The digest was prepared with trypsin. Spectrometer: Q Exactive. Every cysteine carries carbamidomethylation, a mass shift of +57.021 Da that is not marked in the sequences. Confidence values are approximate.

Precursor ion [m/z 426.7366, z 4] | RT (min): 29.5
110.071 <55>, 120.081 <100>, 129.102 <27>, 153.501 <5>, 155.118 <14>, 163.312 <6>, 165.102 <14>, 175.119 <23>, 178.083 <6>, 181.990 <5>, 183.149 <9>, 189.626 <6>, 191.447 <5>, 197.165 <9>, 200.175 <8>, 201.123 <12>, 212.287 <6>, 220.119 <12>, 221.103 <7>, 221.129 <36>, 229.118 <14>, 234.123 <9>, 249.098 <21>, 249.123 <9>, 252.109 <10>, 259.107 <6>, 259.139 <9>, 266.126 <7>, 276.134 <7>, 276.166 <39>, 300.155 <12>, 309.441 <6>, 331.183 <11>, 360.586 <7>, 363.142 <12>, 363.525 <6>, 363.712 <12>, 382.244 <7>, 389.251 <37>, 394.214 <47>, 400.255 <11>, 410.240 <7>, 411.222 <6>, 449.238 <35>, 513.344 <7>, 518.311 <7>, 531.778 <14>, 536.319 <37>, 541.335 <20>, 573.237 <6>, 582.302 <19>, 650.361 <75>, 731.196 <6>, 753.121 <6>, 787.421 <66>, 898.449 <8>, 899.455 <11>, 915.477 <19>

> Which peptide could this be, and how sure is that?
KVEALTFQHNFLTR
P(correct): 0.99
Also possible: none found

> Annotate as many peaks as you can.
- 175.119: y1
- 276.166: y2
- 389.251: y3
- 536.319: y4
- 650.361: y5
- 787.421: y6
- 394.214: y6²⁺
- 915.477: y7
- 531.778: y8²⁺
- 582.302: y9²⁺
- 541.335: b5
- 259.139: y2-NH3
- 518.311: y4-H2O
- 898.449: y7-NH3
- 449.238: y7-H2O²⁺
- 410.240: b4-H2O
- 411.222: b4-NH3
- 200.175: a2
- 201.123: internal VE-CO
- 221.129: internal TF-CO
- 229.118: internal VE
- 249.123: internal TF
- 252.109: internal HN
- 266.126: internal QH
- 276.134: internal FQ
- 300.155: internal VEA
- 110.071: imm(H)
- 120.081: imm(F)